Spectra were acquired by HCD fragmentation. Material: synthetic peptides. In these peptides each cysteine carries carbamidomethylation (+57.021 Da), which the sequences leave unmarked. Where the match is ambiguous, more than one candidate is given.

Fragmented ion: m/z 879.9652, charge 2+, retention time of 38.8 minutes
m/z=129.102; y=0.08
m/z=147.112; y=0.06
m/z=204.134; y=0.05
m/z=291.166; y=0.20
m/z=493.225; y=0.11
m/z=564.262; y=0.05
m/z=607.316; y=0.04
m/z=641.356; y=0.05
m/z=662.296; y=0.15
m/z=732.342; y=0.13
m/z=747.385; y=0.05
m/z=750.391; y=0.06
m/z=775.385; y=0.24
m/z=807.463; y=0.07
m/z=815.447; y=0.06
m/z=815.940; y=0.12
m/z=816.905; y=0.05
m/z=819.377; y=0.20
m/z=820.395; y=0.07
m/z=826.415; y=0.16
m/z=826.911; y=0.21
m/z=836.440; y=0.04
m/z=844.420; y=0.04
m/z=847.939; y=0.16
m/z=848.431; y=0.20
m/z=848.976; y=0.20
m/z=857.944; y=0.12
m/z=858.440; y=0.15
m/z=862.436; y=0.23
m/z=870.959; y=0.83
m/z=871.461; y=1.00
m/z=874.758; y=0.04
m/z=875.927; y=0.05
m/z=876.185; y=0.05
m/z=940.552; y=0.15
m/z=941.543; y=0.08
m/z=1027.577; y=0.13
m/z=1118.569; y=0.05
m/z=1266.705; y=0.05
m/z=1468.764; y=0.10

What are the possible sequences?
1. ERELLSLVSPAASDSGK 99%

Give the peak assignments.
147.112 is y1+ | 204.134 is y2+ | 291.166 is y3+ | 493.225 is y5+ | 564.262 is y6+ | 819.377 is y9+ | 1118.569 is y12+ | 815.447 is y16++ | 641.356 is b5+ | 940.552 is b8+ | 1027.577 is b9+ | 1266.705 is b12+ | 1468.764 is b14+ | 129.102 is y1-H2O+ | 870.959 is prec-H2O++ | 871.461 is prec-H2O++ isotope

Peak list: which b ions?
b5, b8, b9, b12 and b14.

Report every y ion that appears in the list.
y1, y2, y3, y5, y6, y9, y12 and y16.

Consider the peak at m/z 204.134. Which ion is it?
That peak, m/z 204.134, is y2+: the last 2 residues (GK), charge 1+.

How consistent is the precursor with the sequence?
Calculated m/z 879.9652 implies an error of -0.1 ppm.